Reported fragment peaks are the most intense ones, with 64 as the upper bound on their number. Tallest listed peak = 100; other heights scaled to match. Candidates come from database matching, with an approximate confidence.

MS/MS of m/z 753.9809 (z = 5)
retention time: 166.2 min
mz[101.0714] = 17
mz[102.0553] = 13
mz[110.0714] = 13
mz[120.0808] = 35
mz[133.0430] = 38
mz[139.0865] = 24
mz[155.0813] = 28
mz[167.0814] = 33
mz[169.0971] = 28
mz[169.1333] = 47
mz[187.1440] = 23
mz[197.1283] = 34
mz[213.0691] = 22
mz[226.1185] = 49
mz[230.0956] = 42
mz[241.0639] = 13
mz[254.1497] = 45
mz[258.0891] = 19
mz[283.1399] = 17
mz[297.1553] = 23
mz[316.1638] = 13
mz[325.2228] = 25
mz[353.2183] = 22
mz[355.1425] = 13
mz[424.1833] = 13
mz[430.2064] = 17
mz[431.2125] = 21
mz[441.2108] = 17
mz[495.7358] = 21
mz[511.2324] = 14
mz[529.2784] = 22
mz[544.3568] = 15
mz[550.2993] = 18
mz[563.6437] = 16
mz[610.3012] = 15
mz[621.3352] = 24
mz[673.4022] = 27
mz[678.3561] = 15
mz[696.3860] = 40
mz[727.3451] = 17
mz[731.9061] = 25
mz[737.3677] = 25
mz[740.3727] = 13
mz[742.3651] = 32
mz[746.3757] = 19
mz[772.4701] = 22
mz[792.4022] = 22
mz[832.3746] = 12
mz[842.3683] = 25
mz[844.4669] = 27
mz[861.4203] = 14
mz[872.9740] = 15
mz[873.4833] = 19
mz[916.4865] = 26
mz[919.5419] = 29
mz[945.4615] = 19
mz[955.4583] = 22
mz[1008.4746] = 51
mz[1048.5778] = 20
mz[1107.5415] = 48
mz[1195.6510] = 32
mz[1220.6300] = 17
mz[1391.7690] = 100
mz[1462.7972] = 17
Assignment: C(+57.02)PPGVVPAC(+57.02)HN(+0.98)SKDTVTISGPQAPVFEFVEQLRK, 0.80; alternatively C(+57.02)PPGVVPAC(+57.02)HNSKDTVTISGPQAPVFEFVEQLRK with an M+1 precursor, 0.05
The extra dalton could be deamidation or an isotope peak.
Organism: Homo sapiens
Assigned peaks (best match): 101.0714 (Q immonium), 102.0553 (E immonium), 110.0714 (H immonium), 120.0808 (F immonium), 133.0430 (a_1+), 230.0956 (a_2+), 254.1497 (internal PGV), 258.0891 (b_2+), 283.1399 (internal GPQ), 297.1553 (internal PQA), 353.2183 (internal PGVV), 355.1425 (b_3+), 424.1833 (internal FEF), 511.2324 (b_5+), 544.3568 (y_4+), 610.3012 (b_6+), 673.4022 (y_5+), 696.3860 (y_11++), 731.9061 (y_12++), 772.4701 (y_6+), 844.4669 (y_14++), 872.9740 (y_15++), 873.4833 (y_15++ 13C), 916.4865 (y_16++), 919.5419 (y_7+), 1048.5778 (y_8+), 1195.6510 (y_9+), 1391.7690 (y_11+), 1462.7972 (y_12+)

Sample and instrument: This one is from Homo sapiens. The sample: material: breast tumour tissue (FFPE) spiked with super-SILAC mix. Digestion: trypsin. Acquired with HCD fragmentation.